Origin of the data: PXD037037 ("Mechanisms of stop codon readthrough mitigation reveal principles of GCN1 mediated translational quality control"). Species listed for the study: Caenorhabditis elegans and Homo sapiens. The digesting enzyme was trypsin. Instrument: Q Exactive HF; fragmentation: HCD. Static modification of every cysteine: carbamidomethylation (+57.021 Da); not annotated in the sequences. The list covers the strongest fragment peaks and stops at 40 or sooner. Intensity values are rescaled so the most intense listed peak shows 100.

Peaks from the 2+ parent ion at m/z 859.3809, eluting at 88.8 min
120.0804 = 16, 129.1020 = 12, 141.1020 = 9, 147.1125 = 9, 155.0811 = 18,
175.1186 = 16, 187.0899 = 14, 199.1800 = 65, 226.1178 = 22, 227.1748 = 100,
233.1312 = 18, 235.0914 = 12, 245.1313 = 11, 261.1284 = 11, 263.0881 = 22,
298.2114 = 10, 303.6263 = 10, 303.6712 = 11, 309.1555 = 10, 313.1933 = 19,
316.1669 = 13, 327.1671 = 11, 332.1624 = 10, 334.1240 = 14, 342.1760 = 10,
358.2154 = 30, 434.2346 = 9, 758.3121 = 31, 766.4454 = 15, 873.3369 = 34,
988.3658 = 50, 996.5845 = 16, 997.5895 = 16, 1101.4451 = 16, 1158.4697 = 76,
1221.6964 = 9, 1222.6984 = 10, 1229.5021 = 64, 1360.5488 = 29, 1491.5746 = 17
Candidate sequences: none found
Measured neutral mass: 1716.747 Da